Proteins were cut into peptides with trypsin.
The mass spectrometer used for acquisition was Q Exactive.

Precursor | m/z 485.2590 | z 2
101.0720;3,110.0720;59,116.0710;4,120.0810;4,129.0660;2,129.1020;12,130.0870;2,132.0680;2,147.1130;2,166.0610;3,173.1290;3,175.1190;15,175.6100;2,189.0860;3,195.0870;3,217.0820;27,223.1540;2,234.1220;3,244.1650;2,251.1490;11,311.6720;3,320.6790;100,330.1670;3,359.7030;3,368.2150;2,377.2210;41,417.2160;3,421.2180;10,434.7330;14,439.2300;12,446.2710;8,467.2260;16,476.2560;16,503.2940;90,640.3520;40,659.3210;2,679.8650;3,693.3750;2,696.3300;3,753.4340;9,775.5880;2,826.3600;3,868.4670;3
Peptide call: TDLHGTAVR [99%]
Modified residues: none
Formula: C40H68N14O14
Precursor error: -0.5 ppm
Cleavages seen: 7 of 8
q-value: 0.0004
Neutral mass: 968.503 Da
Assignments:
101.0720;3 unknown,110.0720;59 imm H,116.0710;4 unknown,120.0810;4 unknown,129.0660;2 unknown,129.1020;12 unknown,130.0870;2 unknown,132.0680;2 unknown,147.1130;2 unknown,166.0610;3 unknown,173.1290;3 unknown,175.1190;15 y1,175.6100;2 unknown,189.0860;3 a2,195.0870;3 internal HG,217.0820;27 b2,223.1540;2 internal LH-CO,234.1220;3 unknown,244.1650;2 unknown,251.1490;11 internal LH,311.6720;3 y6-H2O++,320.6790;100 y6++,330.1670;3 b3,359.7030;3 unknown,368.2150;2 y7-H2O++,377.2210;41 y7++,417.2160;3 unknown,421.2180;10 unknown,434.7330;14 y8++,439.2300;12 a4,446.2710;8 y4,467.2260;16 b4,476.2560;16 p-H2O++,503.2940;90 y5,640.3520;40 y6,659.3210;2 unknown,679.8650;3 unknown,693.3750;2 unknown,696.3300;3 b7,753.4340;9 y7,775.5880;2 unknown,826.3600;3 unknown,868.4670;3 y8